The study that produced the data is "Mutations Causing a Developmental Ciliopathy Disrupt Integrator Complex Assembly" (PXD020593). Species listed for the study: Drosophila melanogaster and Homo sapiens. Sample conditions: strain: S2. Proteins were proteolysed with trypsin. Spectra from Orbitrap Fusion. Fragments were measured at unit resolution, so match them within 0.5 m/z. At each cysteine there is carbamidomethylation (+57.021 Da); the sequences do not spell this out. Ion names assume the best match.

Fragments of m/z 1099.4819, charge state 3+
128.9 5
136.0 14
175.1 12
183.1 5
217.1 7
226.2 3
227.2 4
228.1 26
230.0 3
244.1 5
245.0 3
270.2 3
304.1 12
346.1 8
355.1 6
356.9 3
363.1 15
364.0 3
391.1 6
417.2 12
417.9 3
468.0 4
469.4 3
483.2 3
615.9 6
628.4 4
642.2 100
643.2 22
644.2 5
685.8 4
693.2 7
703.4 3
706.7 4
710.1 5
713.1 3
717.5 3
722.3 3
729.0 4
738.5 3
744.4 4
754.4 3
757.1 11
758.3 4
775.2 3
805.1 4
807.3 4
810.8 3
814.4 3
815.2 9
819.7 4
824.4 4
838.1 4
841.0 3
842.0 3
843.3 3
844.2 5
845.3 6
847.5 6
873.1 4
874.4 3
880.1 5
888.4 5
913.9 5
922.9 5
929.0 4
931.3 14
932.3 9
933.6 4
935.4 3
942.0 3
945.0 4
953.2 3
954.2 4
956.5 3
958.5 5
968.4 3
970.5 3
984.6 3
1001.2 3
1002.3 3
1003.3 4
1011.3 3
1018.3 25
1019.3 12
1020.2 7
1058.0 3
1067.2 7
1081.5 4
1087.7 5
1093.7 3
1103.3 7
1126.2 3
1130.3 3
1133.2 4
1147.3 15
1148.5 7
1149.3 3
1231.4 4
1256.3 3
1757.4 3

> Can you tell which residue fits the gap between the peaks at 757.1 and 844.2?
The gap is 87.1, which matches serine (S), residue mass 87.0.

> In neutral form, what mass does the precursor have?
Taking the proton mass 1.00728 off the m/z and then multiplying by 3 gives 3295.424 Da.

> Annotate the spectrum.
  175.1 y1
  304.1 y2
  417.2 y3
  642.2 y5
  757.1 y6
  844.2 y7
  931.3 y8
  1018.3 y9
  1147.3 y10
  128.9 b2
  228.1 b3
  391.1 b4
  1103.3 b10
  1231.4 b11
  363.1 a4
  815.2 b15-H2O²⁺ or b15-NH3²⁺
  136.0 immonium Y
  643.2 y5 13C
  758.3 y6 13C
  932.3 y8 13C
  1019.3 y9 13C
  1148.5 y10 13C

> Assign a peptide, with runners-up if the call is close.
AGVYPEKQETQENGDESASEESSSDPQLER
Match probability: 99%

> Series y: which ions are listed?
y1, y2, y3, y5, y6, y7, y8, y9 and y10.

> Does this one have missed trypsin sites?
1 skipped, after K7.

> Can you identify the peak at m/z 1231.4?
m/z 1231.4 is identified as b11, representing the first 11 residues (AGVYPEKQETQ), charge 1+.